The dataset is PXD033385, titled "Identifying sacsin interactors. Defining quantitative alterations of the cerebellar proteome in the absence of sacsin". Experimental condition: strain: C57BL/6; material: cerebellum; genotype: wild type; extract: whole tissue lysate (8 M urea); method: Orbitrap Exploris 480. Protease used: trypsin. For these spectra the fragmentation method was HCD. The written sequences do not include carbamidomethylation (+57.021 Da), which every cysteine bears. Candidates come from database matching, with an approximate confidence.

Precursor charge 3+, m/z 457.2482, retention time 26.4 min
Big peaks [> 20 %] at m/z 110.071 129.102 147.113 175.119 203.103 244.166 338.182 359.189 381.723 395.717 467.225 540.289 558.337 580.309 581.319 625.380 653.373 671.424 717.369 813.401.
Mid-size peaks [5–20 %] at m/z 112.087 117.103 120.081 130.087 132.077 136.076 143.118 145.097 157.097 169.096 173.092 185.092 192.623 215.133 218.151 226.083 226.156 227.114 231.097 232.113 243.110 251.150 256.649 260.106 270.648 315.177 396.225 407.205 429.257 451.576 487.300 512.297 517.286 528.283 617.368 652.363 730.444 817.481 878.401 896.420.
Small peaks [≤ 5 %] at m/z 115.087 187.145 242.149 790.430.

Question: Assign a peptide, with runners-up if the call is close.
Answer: SRAPQLHLEYR, firm, 99%

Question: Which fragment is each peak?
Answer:
* 110.07 = immonium H
* 653.37 = b(6)
* 580.31 = y(4)
* 625.38 = a(6)
* 359.19 = y(5)++
* 540.29 = b(5)
* 717.37 = y(5)
* 338.18 = y(2)
* 467.23 = y(3)
* 175.12 = y(1)
* 395.72 = b(7)++
* 451.58 = precursor-NH3+++
* 136.08 = immonium Y
* 270.65 = b(5)++
* 315.18 = b(3)
* 512.30 = a(5)
* 227.11 = b(2)-NH3
* 528.28 = y(8)++
* 251.15 = int(LH)
* 169.10 = int(AP)
* 112.09 = immonium R-NH3
* 242.15 = int(QL)
* 790.43 = b(7)